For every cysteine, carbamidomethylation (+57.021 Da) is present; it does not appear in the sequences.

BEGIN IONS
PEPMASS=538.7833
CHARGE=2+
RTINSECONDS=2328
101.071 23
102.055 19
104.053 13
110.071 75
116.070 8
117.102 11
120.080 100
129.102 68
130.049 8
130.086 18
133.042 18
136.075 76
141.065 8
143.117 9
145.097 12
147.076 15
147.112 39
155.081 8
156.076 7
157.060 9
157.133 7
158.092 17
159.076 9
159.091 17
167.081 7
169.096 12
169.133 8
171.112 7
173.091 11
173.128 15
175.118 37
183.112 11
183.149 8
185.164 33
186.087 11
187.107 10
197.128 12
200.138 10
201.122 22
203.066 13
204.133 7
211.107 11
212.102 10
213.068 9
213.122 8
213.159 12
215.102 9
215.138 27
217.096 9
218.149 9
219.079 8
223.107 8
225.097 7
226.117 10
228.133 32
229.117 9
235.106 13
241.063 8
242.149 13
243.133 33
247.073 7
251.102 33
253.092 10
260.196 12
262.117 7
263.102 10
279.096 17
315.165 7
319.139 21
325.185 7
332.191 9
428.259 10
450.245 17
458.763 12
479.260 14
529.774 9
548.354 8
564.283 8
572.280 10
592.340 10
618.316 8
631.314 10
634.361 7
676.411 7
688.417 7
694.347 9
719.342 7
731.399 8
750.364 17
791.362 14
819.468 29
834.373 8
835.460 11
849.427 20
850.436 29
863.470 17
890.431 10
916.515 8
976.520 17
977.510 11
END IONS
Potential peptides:
* CPGGLLFNAK, 98%
Molecular formula: C48H77N13O13S
Theoretical neutral mass: 1075.5485 Da
Termini: one end was not made by the enzyme
Order not fixed by the main ion series: G3-L5
Labelled peaks:
imm(F)	120.08
y1-18	129.10
y1-17	130.09
a1	133.04
y1	147.11
y2-18	200.14
y2-17	201.12
PGG internal	212.10
y2	218.15
GGL internal	228.13
y3-17	315.17
PGGL internal	325.19
y3	332.19
y9^2	458.76
y4	479.26
precursor-18^2	529.77
y5	592.34
y8	819.47
y9	916.52

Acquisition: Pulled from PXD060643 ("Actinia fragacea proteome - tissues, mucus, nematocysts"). Species: Actinia fragacea. The sample: extract: SDT buffer protein extract, trypsin digest. Protein cleavage by trypsin. The measurements were made on Q Exactive HF.